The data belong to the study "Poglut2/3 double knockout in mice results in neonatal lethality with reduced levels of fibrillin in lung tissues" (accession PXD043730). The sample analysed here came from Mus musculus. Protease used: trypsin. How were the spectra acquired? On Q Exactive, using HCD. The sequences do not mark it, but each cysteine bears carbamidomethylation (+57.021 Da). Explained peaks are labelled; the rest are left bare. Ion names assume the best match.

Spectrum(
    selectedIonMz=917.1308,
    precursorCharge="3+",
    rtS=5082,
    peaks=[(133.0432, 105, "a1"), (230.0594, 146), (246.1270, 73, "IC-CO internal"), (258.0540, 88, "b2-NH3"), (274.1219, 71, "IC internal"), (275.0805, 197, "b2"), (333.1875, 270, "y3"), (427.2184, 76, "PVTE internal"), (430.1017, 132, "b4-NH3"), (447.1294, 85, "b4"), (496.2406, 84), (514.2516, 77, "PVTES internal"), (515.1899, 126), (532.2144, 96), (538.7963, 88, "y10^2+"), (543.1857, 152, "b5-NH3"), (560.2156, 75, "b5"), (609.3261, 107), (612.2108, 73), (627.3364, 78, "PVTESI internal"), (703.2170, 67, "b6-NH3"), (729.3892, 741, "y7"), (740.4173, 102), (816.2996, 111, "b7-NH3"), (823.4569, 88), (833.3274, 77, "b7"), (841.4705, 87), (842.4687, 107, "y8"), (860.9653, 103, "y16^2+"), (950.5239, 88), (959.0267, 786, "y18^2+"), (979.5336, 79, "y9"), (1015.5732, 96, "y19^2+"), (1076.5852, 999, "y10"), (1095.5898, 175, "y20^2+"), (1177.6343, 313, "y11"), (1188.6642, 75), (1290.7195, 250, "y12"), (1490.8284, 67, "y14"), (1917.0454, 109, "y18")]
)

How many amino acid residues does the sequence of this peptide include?
25 residues in total.

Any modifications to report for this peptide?
Yes, deamidation on N3.

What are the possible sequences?
CNN[+0.9840]GICIPVTESILTPHIPALDGTR
Confidence: strong
Alternative assignments: nothing close

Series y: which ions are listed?
y3, y7, y8, y9, y10, y11, y12, y14, y16, y18, y19 and y20.

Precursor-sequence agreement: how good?
That is an error of +4.8 ppm, since the calculated m/z is 917.1264.

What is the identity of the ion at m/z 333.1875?
Assignment for m/z 333.1875: y3, i.e. the last 3 residues (GTR), charge 1+.